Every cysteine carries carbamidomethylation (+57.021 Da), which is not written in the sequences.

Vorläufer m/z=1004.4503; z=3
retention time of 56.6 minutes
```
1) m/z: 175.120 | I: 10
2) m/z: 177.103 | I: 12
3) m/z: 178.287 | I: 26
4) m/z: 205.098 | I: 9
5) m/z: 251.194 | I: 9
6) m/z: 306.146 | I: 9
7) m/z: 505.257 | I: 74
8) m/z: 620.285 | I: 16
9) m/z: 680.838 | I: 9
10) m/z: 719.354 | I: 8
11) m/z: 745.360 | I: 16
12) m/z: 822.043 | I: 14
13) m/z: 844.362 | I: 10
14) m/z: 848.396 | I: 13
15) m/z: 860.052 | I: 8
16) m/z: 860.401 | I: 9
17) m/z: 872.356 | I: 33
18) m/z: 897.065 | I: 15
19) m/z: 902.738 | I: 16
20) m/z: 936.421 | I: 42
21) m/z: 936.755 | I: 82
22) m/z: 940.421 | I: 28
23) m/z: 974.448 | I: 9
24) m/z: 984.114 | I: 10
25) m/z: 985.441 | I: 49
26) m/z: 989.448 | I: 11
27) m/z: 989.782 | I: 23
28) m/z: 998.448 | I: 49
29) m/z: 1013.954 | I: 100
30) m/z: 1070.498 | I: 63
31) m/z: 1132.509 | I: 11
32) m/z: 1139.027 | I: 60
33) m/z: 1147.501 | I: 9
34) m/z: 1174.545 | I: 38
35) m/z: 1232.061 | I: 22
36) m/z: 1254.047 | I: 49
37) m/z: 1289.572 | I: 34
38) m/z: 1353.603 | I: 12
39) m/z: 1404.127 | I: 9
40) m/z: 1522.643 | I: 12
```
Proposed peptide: GFTQDDAHIFCTEEQIRDEVN[Deamidated]GCIR (secure, 99%)
Chemical formula: C125H191N37O46S2; Precursor error: +3.5 ppm; Source protein: Threonine--tRNA ligase (thrS, Q8XE27); Protein's organism: Escherichia coli; Measured neutral mass: 3010.329 Da
Annotated peaks: 175.12 (y1), 505.26 (y4), 620.29 (y5), 719.35 (y6), 848.40 (y7), 680.84 (y11++), 745.36 (y12++), 860.40 (y14++), 940.42 (y15++), 1013.95 (y16++), 1070.50 (y17++), 1139.03 (y18++), 1174.55 (y19++), 1232.06 (y20++), 1289.57 (y21++), 1353.60 (y22++), 902.74 (y22+++), 1404.13 (y23++), 936.42 (y23+++), 205.10 (b2), 306.15 (b3), 872.36 (b8), 985.44 (b9), 1132.51 (b10), 1522.64 (b13), 1254.05 (b21++), 177.10 (a2), 844.36 (a8), 998.45 (prec-H2O+++), 936.76 (y23+++ isotope)

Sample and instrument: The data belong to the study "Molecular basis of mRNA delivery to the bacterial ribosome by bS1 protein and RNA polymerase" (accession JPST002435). Sampled organism(s): Escherichia coli. The sample: fraction: peptide SEC fraction 8. Cleaved with trypsin. Run on Orbitrap Fusion Lumos, fragmented with HCD.